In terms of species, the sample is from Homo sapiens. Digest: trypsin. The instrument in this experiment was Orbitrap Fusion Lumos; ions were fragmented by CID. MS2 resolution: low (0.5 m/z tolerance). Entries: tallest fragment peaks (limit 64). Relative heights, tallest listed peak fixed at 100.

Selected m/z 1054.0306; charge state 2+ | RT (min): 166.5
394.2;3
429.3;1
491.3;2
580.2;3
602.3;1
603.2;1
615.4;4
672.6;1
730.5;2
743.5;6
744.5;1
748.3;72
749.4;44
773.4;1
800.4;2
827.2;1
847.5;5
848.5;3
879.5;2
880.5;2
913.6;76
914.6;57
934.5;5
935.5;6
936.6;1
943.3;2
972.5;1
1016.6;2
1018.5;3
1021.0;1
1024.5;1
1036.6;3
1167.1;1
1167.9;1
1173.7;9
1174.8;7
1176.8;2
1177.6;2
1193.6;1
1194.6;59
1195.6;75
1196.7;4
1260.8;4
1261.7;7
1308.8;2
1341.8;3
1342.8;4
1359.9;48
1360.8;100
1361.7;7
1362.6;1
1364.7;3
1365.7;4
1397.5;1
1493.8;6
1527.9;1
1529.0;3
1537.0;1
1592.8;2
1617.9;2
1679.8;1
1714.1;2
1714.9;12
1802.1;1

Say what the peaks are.
394.2,y3
580.2,y4
748.3,y6
847.5,y7
934.5,y8
1194.6,y10
1364.7,y12
429.3,b2
615.4,b4
743.5,b6
913.6,b8
1173.7,b10
1260.8,b11
1359.9,b12
1527.9,b14
1714.1,b15
1341.8,b12-H2O
1342.8,b12-NH3
744.5,b6 isotope
749.4,y6 isotope
848.5,y7 isotope
914.6,b8 isotope
1174.8,b10 isotope

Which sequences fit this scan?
{"(tmt)-QASVGAGIPYSVPAWSC(cam)Q": "confident"}

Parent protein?
Acetyl-CoA acetyltransferase, cytosolic (ACAT2, Q9BWD1), residues 72 to 89.

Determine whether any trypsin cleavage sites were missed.
None.

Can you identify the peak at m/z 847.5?
The peak at m/z 847.5 is the ion y7, which here means the last 7 residues (VPAWSCQ), charge 1+.